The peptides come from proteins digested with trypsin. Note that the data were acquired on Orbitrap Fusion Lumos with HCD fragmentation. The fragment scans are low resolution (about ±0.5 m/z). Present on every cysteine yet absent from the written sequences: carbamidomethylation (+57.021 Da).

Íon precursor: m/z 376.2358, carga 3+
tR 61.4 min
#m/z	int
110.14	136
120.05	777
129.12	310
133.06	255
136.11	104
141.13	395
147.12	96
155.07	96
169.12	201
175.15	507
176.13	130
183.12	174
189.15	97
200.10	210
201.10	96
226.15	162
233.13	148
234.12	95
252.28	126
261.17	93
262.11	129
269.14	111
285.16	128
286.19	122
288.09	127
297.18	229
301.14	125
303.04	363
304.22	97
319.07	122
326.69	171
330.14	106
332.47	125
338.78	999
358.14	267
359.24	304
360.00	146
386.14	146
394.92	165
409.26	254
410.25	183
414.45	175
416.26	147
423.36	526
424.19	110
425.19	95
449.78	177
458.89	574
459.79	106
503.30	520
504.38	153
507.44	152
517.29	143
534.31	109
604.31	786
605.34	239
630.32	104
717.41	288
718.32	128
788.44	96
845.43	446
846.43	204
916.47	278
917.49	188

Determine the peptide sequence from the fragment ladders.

A precursor at m/z 376.2358 with charge 3+ means a neutral mass of 1125.686 Da.

y series, read from the C-terminus, beginning at water plus a proton (19.018):
y1 175.15: +156.13 = R
y3 416.26: +241.11 = tentatively K/Q + L/I, order unknown
y4 503.30: +87.04 = S
y5 604.31: +101.01 = T
y6 717.41: +113.10 = L/I
y7 788.44: +71.03 = A
y8 845.43: +56.99 = G
y9 916.47: +71.04 = A
Spacing between the final y ion and MH+: 210.22 = tentatively L/I + P, order unknown

These singly charged ions give only part of the sequence: [210.22 Da]AGALTS[241.11 Da]R. Each L may be isoleucine.

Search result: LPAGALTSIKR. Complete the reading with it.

The gap of 210.22 is LP, calculated 210.137.
The gap of 241.11 is IK, calculated 241.179.
Calculated mass 1125.687 Da; observed 1125.686 Da.

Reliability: confident
Ion assignments:
mz,ion
175.15,y1
183.12,a2
252.28,y4^2
262.11,b6^2
285.16,y2-18
303.04,y2 or y5^2
338.78,y10^3
359.24,y6^2
394.92,y7^2
416.26,y3
423.36,y8^2
458.89,y9^2
503.30,y4
504.38,y4+i
507.44,y10^2
604.31,y5
605.34,y5+i
717.41,y6
718.32,y6+i
788.44,y7
845.43,y8
846.43,y8+i
916.47,y9
917.49,y9+i